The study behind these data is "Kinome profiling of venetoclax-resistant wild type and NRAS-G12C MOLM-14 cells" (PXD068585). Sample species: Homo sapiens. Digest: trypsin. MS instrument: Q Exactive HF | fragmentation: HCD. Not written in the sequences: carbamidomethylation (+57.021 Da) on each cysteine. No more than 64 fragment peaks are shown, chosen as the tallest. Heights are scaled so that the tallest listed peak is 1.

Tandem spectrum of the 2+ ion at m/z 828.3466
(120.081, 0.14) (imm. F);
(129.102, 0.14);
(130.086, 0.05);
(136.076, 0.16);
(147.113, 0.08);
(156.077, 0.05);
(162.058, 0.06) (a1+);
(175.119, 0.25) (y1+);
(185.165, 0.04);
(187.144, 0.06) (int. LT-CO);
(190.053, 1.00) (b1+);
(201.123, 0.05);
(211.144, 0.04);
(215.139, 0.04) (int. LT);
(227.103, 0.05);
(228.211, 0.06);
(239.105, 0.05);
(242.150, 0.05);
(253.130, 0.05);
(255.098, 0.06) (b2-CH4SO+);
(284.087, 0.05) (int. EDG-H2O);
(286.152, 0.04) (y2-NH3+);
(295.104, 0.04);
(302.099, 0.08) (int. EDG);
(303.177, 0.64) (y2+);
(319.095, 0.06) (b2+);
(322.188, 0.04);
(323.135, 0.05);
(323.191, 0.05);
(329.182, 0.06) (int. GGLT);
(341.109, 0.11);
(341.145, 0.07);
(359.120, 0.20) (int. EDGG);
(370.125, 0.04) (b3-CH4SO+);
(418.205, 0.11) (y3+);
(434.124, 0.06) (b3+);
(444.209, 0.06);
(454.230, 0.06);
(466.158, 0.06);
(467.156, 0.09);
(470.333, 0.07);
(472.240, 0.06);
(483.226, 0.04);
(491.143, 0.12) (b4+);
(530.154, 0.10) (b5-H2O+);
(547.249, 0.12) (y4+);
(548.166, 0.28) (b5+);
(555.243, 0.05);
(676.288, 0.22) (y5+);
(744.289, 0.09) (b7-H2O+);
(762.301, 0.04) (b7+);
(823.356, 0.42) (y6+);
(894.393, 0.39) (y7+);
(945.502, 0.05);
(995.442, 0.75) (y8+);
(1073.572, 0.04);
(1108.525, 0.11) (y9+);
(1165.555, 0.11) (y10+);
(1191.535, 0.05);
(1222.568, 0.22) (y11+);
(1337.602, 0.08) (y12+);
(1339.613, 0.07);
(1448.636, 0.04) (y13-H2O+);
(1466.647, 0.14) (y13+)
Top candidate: (+42.01)-M(+15.99)EDGGLTAFEEDQR
P(correct): 99%
Modifications: acetylation on the N-terminus and oxidation on M1 | Monoisotopic mass: 1654.6781 Da | Bonds covered: 13 of 13 | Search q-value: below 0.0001 | Organism: Homo sapiens | Observed mass: 1654.679 Da